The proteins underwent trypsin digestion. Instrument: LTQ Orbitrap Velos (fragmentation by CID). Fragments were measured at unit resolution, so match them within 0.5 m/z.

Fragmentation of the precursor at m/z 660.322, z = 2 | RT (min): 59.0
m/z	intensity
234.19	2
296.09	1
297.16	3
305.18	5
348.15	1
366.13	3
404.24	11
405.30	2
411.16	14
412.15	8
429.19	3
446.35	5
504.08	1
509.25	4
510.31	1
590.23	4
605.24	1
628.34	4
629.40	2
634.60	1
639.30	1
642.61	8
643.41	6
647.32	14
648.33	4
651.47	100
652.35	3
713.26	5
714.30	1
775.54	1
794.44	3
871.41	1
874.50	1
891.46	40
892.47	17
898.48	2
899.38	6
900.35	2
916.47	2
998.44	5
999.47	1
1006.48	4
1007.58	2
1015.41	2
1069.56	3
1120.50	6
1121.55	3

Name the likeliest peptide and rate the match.
QANDPFGWVASK [0.99]

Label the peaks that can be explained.
296.09: b3-H2O
297.16: b3-NH3
305.18: y3
404.24: y4
405.30: y4 isotope
411.16: b4-H2O
429.19: b4
446.35: y8(2+)
509.25: b5-NH3
510.31: b5-NH3 isotope
590.23: y5
647.32: y6
648.33: y6 isotope
651.47: precursor-H2O(2+)
713.26: b7-NH3
714.30: b7-NH3 isotope
794.44: y7
891.46: y8
892.47: y8 isotope
898.48: b8-H2O
899.38: b8-NH3
900.35: b8-NH3 isotope
916.47: b8
998.44: b9-NH3
999.47: b9-NH3 isotope
1006.48: y9
1007.58: y9 isotope
1015.41: b9
1069.56: b10-NH3
1120.50: y10
1121.55: y10 isotope

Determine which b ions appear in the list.
b4, b8 and b9.